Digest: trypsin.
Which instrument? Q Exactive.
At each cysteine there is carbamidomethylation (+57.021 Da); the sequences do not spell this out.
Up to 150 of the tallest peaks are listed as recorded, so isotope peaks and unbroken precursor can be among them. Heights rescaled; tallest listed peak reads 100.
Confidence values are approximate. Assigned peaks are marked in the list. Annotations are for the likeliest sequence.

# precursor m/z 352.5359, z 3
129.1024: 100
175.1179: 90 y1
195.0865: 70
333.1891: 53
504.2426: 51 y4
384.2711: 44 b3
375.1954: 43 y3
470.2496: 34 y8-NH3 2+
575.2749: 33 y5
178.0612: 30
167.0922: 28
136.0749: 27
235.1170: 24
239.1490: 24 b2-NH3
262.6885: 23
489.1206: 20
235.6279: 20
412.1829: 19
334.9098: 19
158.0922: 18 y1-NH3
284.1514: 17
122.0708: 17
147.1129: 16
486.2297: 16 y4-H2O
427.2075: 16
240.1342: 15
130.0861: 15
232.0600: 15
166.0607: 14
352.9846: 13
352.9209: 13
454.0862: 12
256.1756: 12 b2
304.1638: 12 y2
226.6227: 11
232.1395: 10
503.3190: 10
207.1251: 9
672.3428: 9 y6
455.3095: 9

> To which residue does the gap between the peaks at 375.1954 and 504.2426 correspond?
Measured gap 129.0472 versus residue mass 129.0426: a match to glutamate (E).

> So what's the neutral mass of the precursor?
1054.586 Da, obtained as 3 × (m/z − 1.00728).

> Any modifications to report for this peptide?
No, none to report.

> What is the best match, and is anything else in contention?
1. VRKPAEAER (prob. 99%)

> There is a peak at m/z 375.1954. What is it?
The peak at m/z 375.1954 comes from y3, that is, the last 3 residues (AER), charge 1+.

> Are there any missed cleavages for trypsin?
1 skipped, after R2.

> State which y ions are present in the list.
y1, y2, y3, y4, y5 and y6.